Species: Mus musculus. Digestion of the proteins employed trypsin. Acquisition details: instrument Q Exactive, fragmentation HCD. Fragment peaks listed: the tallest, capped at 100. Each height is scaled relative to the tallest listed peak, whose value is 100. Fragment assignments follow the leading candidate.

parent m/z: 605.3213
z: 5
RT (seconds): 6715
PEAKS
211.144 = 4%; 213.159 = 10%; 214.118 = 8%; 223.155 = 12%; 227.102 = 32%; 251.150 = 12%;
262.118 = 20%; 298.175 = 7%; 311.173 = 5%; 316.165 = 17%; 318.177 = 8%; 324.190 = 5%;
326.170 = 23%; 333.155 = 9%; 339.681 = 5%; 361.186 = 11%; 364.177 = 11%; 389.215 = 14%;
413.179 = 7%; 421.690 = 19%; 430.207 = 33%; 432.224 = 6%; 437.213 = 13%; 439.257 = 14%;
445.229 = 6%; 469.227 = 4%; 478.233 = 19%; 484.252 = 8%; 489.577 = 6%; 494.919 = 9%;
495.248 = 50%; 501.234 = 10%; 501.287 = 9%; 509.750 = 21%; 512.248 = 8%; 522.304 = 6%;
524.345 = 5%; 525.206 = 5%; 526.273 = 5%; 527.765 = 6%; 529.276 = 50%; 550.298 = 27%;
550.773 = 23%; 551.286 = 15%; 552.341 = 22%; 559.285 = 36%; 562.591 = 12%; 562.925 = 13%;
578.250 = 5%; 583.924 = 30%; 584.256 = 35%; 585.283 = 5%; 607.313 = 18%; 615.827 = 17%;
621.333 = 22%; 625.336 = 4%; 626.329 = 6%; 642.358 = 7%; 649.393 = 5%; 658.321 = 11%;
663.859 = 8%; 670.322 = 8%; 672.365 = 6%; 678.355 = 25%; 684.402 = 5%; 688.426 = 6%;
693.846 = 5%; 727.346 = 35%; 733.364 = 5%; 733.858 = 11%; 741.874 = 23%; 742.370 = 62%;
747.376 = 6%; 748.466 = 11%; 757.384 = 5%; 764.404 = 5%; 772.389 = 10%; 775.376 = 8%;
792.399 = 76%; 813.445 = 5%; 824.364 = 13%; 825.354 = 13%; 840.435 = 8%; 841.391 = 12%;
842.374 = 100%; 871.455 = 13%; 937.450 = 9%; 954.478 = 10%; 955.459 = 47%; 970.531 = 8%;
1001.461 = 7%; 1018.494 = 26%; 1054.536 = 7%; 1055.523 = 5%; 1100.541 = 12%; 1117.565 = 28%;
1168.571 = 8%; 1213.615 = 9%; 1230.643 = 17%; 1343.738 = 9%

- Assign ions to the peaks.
  y3 +GNK 318.177, y4 +A 389.215, y5 +H 526.273, y7 +GS 670.322, y8 +G 727.346, y8++ 364.177, y9 +N(+0.98) 842.374, y9++ 421.690, y10 +I 955.459, y10++ 478.233, y11 +V 1054.536, y11++ 527.765, y12 +N 1168.571, y13++ +F 658.321, y14++ +A 693.846, y15++ +P 742.370, y15+++ 495.248, y17++ +PV 840.435, b2 +HI 251.150, b4 +AD 437.213, b5 +L 550.298, b6 +A 621.333, b6++ 311.173, b7 +G 678.355, b7++ 339.681, b8 +N 792.399, b9++ +P 445.229, b10 +E 1018.494, b10++ 509.750, b11 +V 1117.565, b11++ 559.285, b12 +I 1230.643, b12++ 615.827, b13 +L 1343.738, b13++ 672.365, y9-H2O 824.364, y9-NH3 825.354, y9-NH3++ 413.179, y10-H2O 937.450, y10-H2O++ 469.227, y15-H2O++ 733.364, y15-NH3++ 733.858, b8-NH3 775.376, b10-NH3 1001.461, b10-NH3++ 501.234, b11-NH3 1100.541, b11-NH3++ 550.773, b12-NH3 1213.615, b12-NH3++ 607.313, b13-NH3++ 663.859, a2 223.155, a5 522.304, a8 764.404, internal-LP 211.144, internal-VI 213.159, internal-NV 214.118, internal-PE 227.102, internal-FN 262.118, internal-PAF 316.165, internal-PEV 326.170, internal-AFN 333.155, internal-FNV 361.186, internal-PAFN 430.207, internal-AFNV 432.224, internal-PEVI 439.257, internal-PAFNV 529.276, internal-PEVIL 552.341, internal-PVPAFN 626.329, internal-PAFNVI 642.358, internal-PEVILP 649.393

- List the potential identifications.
  HIADLAGNPEVILPVPAFNVIN(+0.98)GGSHAGNK (almost certain)

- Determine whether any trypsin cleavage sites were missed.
  No missed sites.

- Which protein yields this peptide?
  Alpha-enolase (Eno1, P17182), residues 133 to 162 (not unique: other genes encoding it, 1).

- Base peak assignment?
  m/z 842.374, ion y9, the last 9 residues (NGGSHAGNK), charge 1+.

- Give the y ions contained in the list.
  y3, y4, y5, y7, y8, y9, y10, y11, y12, y13, y14, y15 and y17.